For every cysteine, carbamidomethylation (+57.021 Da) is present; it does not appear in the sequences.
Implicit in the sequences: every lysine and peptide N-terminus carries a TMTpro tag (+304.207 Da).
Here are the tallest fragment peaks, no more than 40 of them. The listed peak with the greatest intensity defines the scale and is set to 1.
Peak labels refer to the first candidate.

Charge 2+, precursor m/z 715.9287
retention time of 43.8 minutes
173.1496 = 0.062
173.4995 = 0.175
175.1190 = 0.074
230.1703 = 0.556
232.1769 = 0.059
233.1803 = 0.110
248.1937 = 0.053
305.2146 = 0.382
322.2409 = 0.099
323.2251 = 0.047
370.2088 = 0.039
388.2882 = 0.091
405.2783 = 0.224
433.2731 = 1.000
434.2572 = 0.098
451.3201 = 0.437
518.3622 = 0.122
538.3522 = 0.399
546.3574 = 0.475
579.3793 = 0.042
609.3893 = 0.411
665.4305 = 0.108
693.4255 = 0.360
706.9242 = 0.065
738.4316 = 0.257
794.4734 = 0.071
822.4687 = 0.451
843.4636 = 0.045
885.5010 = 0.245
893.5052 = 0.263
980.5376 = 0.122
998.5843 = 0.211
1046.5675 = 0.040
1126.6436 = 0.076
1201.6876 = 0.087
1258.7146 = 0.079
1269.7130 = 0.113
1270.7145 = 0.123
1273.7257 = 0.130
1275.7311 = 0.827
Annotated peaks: y1 = 451.3201, y2 = 538.3522, y3 = 609.3893, y4 = 738.4316, y5 = 885.5010, y6 = 998.5843, b1 = 433.2731, b2 = 546.3574, b3 = 693.4255, b4 = 822.4687, b5 = 893.5052, b6 = 980.5376, a1 = 405.2783, a2 = 518.3622, a3 = 665.4305, a4 = 794.4734, p-H2O++ = 706.9242, tag ion = 305.2146
Likeliest peptide: QLFEASK
Probability correct: 0.99
Elemental formula: C53[13C]14H109N11[15N]4O18; Monoisotopic mass: 1429.8426 Da; Error: +0.2 ppm; Matched intensity: 65%; Backbone bonds with an ion: 6 of 6; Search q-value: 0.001; Measured neutral mass: 1429.843 Da

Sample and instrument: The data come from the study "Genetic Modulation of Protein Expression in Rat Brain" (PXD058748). Source species: Rattus norvegicus. Experimental condition: material: whole brain. Digestion was done with trypsin. Acquired on Orbitrap Fusion with HCD.